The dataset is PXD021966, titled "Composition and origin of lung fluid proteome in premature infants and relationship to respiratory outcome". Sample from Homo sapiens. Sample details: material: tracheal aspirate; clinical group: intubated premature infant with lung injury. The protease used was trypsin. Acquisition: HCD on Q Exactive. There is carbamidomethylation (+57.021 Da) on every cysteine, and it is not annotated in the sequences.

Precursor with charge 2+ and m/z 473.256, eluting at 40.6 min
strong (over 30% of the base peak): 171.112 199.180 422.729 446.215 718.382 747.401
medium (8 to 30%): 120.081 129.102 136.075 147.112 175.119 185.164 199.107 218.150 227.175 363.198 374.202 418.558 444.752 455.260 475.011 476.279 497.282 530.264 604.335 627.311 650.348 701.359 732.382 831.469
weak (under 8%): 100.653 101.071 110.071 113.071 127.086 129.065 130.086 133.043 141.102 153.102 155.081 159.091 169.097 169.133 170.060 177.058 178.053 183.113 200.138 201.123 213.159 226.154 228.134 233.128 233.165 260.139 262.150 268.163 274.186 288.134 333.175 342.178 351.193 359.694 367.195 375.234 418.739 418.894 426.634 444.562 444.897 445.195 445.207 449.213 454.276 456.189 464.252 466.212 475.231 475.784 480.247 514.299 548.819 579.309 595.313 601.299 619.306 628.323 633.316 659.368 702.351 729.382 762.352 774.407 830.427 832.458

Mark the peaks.
- 147.112: y1 +K
- 218.150: y2 +A
- 333.175: y3 +D
- 480.247: y4 +F
- 579.309: y5 +V
- 650.348: y6 +A
- 747.401: y7 +P
- 374.202: y7²⁺
- 422.729: y8²⁺ +P
- 199.107: b2 +TP
- 367.195: b4 +PA
- 129.102: y1-H2O
- 130.086: y1-NH3
- 200.138: y2-H2O
- 201.123: y2-NH3
- 633.316: y6-NH3
- 729.382: y7-H2O
- 595.313: b6-H2O
- 171.112: a2
- 268.163: a3
- 464.252: p-H2O²⁺
- 141.102: int PA-CO
- 169.097: int PA
- 601.299: int PAVFDA
- 627.311: int PPAVFD
- 120.081: imm. F

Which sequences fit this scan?
TPPAVFDAK
Probability: 99%
Other candidates: none found

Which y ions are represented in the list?
y1, y2, y3, y4, y5, y6, y7 and y8.

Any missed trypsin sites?
Zero.

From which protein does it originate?
Annexin A3 (ANXA3, P12429), residues 89 to 97.

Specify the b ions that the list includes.
b2 and b4.